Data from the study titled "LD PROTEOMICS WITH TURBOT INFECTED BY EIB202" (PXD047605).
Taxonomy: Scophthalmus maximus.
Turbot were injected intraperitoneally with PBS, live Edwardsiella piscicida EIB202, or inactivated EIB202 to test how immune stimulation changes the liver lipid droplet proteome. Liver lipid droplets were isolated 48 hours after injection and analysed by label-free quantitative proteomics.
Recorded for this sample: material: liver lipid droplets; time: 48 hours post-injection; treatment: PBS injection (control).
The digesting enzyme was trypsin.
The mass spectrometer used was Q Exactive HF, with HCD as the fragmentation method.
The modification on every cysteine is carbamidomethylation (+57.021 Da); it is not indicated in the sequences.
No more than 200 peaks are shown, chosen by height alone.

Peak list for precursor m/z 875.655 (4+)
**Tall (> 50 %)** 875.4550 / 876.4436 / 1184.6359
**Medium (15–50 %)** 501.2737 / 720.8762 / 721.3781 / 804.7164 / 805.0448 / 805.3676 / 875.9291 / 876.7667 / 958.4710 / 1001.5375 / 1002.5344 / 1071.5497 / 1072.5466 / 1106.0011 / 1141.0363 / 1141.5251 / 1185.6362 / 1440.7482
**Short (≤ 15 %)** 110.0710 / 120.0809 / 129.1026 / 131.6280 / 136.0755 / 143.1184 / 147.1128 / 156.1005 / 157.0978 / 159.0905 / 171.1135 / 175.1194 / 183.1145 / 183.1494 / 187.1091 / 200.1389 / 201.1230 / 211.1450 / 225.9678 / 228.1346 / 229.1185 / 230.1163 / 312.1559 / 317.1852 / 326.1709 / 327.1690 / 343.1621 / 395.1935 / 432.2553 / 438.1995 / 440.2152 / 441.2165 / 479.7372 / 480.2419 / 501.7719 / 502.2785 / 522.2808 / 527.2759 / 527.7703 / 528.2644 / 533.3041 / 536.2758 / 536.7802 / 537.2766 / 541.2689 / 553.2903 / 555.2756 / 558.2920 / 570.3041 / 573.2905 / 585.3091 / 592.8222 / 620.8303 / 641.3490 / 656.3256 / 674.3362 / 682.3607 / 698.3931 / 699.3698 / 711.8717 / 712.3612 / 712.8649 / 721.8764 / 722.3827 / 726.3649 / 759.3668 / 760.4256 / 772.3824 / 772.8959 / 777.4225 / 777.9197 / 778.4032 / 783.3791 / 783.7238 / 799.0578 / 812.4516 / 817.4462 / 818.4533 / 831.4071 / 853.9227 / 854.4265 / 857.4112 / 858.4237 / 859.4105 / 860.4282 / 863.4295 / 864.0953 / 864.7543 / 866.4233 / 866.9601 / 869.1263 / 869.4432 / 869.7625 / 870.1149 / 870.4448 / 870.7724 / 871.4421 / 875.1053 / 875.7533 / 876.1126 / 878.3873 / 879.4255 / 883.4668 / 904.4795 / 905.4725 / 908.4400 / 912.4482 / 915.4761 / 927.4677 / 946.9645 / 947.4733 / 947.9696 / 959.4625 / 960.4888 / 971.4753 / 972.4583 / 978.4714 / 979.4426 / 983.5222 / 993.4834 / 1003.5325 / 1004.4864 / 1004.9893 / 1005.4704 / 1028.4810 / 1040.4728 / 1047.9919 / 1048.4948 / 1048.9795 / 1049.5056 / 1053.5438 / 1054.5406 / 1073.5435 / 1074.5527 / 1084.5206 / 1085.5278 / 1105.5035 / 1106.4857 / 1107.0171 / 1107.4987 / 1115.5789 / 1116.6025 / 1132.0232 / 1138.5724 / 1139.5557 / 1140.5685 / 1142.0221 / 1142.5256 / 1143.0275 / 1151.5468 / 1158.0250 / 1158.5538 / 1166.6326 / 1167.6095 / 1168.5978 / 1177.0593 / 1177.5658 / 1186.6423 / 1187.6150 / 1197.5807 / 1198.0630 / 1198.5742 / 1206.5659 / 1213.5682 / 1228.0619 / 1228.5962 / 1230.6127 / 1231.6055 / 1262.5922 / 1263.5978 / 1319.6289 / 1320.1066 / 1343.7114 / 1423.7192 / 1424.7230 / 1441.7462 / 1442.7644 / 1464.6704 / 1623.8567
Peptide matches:
- EVTSGVTSTDELADSDWYYQIHSHLEYTPR (0.90)
Mods: none | Formula: C154H223N39O55 | Theoretical neutral mass: 3498.5852 Da | Observed mass: 3498.591 Da | Residues whose order the peaks leave open: E1-V2, T3-S4, G5-V6, S8-E11, Y19-I21, H22-S23, L25-E26, Y27-P29
Marked peaks: 175.12 y1+; 536.28 y4+; 778.40 y6+; 915.48 y7+; 1139.56 y9+; 772.38 y12++; 853.92 y13++; 946.96 y14++; 1004.49 y15++; 1047.99 y16++; 1105.50 y17++; 1141.04 y18++; 1197.58 y19++; 1028.48 y26+++; 229.12 b2+; 573.29 b6+; 674.34 b7+; 1106.49 b11+; 1132.02 y18-H2O++; 312.16 b3-H2O+; 555.28 b6-H2O+; 656.33 b7-H2O+; 201.12 a2+; 110.07 H immonium; 136.08 Y immonium; 159.09 W immonium; 537.28 y4+ iso1; 854.43 y13++ iso1; 947.47 y14++ iso1; 947.97 y14++ iso2; 1004.99 y15++ iso1; 1048.49 y16++ iso1; 1106.00 y17++ iso1; 1107.50 b11+ iso1; 1140.57 y9+ iso1
Probable second peptide in the scan: MGLANKDEVLLPLDNPSGNITGTVR (3+, m/z 875.46): 432.26 y4+; 533.30 y5+; 958.47 b9+; 1001.54 y10+; 1071.55 b10+; 1115.58 y11+; 1184.64 b11+; 1230.61 y12+; 1440.75 y14+; 1623.86 b15+